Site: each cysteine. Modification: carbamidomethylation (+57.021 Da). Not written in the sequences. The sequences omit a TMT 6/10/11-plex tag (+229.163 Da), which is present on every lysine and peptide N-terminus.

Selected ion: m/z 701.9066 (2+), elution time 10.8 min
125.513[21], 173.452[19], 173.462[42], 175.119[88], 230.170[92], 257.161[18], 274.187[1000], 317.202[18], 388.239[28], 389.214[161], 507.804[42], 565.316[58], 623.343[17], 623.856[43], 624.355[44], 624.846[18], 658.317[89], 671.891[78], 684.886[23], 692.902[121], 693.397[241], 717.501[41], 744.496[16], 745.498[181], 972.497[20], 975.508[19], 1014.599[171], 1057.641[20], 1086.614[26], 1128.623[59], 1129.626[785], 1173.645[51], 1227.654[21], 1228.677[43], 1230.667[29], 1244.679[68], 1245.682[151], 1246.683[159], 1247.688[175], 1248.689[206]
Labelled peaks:
m/z 175.119: y1 +R
m/z 274.187: y2 +V
m/z 389.214: y3 +D
m/z 658.317: y6 +PGD
m/z 1086.614: y8 +AK
m/z 317.202: b1 +S
m/z 388.239: b2 +A
m/z 745.498: b3 +K
m/z 1014.599: b6 +PGD
m/z 507.804: b6 2+
m/z 1129.626: b7 +D
m/z 565.316: b7 2+
m/z 257.161: y2-NH3
m/z 717.501: a3
m/z 692.902: prec-H2O 2+
m/z 693.397: prec-NH3 2+
m/z 230.170: cleaved tag
Shortlist:
1) SAKPGDDVR (confidence 99%)
Modified residues: only the fixed ones
Molecular formula: C54[13C]8H105N15[15N]2O19
Calculated monoisotopic mass: 1401.7982 Da
Share of listed intensity explained: 70%
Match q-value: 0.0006
From protein: Succinyl-CoA:3-ketoacid coenzyme A transferase 1, mitochondrial (OXCT1, P55809)
Location: 294-302
Neutral mass: 1401.799 Da
Order not shown by the fragments: P4-D6

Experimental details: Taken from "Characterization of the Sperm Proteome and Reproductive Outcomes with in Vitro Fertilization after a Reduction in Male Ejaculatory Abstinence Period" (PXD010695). Organism of origin: Homo sapiens. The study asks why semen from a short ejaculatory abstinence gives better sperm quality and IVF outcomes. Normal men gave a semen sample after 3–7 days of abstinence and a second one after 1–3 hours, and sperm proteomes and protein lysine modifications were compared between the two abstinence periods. Experimental condition: material: sperm from semen; clinical group: normal. Digestion enzyme: trypsin. For these measurements the instrument was Orbitrap Fusion and fragmentation was done by HCD.